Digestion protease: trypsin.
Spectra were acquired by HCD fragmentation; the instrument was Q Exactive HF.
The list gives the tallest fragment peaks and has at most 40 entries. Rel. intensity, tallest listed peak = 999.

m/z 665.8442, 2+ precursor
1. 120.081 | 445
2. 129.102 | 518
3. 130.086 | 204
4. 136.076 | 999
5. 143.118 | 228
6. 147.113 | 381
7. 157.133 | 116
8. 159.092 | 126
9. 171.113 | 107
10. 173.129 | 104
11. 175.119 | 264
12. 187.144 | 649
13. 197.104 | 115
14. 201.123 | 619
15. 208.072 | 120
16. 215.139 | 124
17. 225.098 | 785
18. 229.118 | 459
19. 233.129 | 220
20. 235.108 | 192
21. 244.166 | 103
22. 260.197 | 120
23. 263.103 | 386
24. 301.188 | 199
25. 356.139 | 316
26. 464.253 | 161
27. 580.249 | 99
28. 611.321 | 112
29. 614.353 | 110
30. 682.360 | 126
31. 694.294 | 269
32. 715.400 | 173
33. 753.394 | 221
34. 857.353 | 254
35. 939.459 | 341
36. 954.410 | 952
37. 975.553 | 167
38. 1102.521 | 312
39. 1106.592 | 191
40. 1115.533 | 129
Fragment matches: 225.10 -> b2, 129.10 -> y1-H2O, 120.08 -> Imm-F, 147.11 -> y1, 356.14 -> b3, 130.09 -> y1-NH3, 1106.59 -> y10, 715.40 -> y7, 975.55 -> y9, 197.10 -> a2, 614.35 -> y6
Proposed sequence: SHMFITGPDVVK - highly likely
Modifications: none
Intensity explained: 30%
Cleavages seen: 5 of 11
Precursor neutral mass: 1329.674 Da
Probable co-eluting peptide: VEYGEAAFYGPK (2+, m/z 665.82): 229.12 -> b2, 244.17 -> y2, 301.19 -> y3, 464.25 -> y4, 611.32 -> y5, 682.36 -> y6, 753.39 -> y7, 939.46 -> y9, 1102.52 -> y10